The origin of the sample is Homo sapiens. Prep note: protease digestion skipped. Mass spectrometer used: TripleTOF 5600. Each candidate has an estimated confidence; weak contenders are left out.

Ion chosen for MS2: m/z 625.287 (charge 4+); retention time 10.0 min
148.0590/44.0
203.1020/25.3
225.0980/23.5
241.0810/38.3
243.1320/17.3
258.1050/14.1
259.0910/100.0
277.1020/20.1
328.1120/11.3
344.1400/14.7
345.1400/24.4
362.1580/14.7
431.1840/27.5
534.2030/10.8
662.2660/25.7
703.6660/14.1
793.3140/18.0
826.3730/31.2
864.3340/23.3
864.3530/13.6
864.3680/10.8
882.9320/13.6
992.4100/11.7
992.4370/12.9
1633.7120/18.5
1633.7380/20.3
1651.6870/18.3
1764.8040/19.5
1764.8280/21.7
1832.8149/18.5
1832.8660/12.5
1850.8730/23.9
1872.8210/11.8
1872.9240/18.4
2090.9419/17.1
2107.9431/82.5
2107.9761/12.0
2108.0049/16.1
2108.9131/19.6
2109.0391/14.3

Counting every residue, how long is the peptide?
22 residues.

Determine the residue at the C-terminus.
The residue is glutamate (E).

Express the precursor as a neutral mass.
The m/z less the proton mass (1.00728), all multiplied by 4, is 2497.119 Da.

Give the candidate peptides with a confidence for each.
  SHHGDQMAQKSQSTQISQELEE [0.99]

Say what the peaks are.
259.09  y2-H2O+
148.06  y1+
826.37  b15++
662.27  b6+
345.14  int(SQE)
225.10  b2+
864.33  b8+
277.10  y2+
2108.91  b19+
1764.80  b16+
1633.71  b15-H2O+
1651.69  b15+
793.31  b7+
243.13  int(EL)
2090.94  b19-H2O+
344.14  b3-H2O+
362.16  b3+
258.11  int(QE)
703.67  b19+++
882.93  b16++
992.41  b9+
534.20  b5+

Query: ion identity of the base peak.
Ion y2-H2O+ is the peak at m/z 259.0910: the last 2 residues (EE), charge 1+ after loss of water.

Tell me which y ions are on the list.
y1 and y2.

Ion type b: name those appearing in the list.
b2, b3, b5, b6, b7, b8, b9, b15, b16 and b19.